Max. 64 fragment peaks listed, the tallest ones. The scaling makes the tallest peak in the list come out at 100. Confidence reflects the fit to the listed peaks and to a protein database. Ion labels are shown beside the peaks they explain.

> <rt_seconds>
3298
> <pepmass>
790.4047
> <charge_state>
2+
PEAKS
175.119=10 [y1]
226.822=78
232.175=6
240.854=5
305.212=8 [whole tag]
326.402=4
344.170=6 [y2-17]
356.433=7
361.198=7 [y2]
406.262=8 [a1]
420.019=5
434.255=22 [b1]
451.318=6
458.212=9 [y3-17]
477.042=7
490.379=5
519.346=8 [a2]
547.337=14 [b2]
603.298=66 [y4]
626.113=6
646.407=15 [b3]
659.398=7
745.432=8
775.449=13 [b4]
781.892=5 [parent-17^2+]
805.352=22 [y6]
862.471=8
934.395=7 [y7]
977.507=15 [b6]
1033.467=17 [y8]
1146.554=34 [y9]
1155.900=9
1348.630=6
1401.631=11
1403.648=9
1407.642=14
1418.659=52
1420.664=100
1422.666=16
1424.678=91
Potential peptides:
  (+304.21)-ELVESDQNWR (prob. 99%)
Modified residues: a TMTpro tag on the N-terminus
Formula: C62[13C]7H107N17[15N]2O23
Calculated mass: 1578.7963 Da
Precursor mass error: -0.9 ppm
Intensity explained: 38%
Order not fixed by the main ion series: S5-D6, Q7-N8

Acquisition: The peptides come from proteins digested with trypsin. The mass spectrometer used for acquisition was Orbitrap Fusion Lumos.